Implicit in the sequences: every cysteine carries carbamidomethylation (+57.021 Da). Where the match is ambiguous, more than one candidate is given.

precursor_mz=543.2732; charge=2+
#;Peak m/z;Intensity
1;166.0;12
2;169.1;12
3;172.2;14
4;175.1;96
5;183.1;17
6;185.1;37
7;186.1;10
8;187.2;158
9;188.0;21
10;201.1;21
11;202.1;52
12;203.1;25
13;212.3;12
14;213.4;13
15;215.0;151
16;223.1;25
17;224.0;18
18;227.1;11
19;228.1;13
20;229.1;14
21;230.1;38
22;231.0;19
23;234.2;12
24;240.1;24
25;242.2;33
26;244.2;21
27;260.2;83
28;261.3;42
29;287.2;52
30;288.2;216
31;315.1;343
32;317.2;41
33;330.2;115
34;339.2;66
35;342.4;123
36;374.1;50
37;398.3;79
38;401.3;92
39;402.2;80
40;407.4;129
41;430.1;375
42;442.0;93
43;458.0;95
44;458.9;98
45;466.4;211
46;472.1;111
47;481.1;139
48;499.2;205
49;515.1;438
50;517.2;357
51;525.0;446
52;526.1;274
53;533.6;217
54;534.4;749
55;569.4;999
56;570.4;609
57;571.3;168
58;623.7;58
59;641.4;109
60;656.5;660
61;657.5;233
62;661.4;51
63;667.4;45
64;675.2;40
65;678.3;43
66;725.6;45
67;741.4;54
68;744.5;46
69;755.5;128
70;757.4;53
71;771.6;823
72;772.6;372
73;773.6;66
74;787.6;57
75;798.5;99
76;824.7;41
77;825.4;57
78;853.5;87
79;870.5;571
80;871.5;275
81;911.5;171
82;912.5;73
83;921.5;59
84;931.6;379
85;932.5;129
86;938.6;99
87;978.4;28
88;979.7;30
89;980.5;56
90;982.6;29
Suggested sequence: GPCDSPALIR (near certain, 99%)
Modifications: only the fixed ones; Chemical formula: C45H76N14O15S; Precursor error: -1.5 ppm; Cleavages seen: 8 of 9; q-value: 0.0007; Neutral mass: 1084.532 Da; Order not shown by the fragments: P6-A7
Peaks accounted for: [(569.4, "y5"), (771.6, "y7"), (534.4, "precursor-H2O 2+"), (656.5, "y6"), (515.1, "y9 2+"), (931.6, "y8"), (430.1, "b4"), (772.6, "y7 isotope"), (517.2, "b5"), (315.1, "b3"), (657.5, "y6 isotope"), (288.2, "y2"), (466.4, "y8 2+"), (499.2, "b5-H2O"), (911.5, "b9"), (932.5, "y8 isotope"), (798.5, "b8"), (175.1, "y1"), (401.3, "y3"), (912.5, "b9 isotope"), (287.2, "a3"), (667.4, "b7-H2O")]

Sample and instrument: Source organism: Populus tremula x Populus alba. Sample details: strain: INRA 717-1B4; material: leaf; extract: chitin bead affinity pull-down, SDS-PAGE gel slice in-gel tryptic digest. The digesting enzyme was trypsin. Acquisition was done on LTQ Orbitrap Velos. MS2 resolution: low (0.5 m/z tolerance).